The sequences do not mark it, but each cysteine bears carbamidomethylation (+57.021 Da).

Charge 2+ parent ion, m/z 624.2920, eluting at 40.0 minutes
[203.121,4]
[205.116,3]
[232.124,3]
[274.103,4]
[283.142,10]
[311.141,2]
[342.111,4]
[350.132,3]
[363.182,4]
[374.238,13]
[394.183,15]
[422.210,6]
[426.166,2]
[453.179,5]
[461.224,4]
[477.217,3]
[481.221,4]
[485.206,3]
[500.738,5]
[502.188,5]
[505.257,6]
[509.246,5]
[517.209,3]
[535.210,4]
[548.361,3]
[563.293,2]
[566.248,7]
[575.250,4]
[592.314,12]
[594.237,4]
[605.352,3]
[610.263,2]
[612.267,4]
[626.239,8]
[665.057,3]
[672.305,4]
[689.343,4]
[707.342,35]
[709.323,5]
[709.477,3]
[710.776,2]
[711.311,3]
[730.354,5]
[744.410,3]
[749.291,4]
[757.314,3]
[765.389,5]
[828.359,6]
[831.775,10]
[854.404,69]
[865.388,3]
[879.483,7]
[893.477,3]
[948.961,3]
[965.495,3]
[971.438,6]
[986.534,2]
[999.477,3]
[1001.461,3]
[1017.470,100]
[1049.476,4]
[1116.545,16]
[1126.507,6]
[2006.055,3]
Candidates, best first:
- MVYFDSMLNK (confidence 0.99)
Modified residues: none
Chemical formula: C56H86N12O16S2
Monoisotopic mass: 1246.5726 Da
Explained intensity: 56%
Backbone bonds with an ion: 6 of 9
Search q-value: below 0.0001
Order taken from the database: S6-M7, L8-K10
Marked peaks:
ion	m/z
a2	203.121
internal-YF	311.141
y3	374.238
b3	394.183
internal-YFD	426.166
y8²⁺	509.246
y5	592.314
y6	707.342
y7	854.404
y8-H2O	999.477
y8	1017.470
y9	1116.545

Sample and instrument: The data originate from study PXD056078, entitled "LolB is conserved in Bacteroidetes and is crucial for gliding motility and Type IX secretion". Sample: Flavobacterium johnsoniae. Digest: trypsin. These spectra were measured on timsTOF Pro.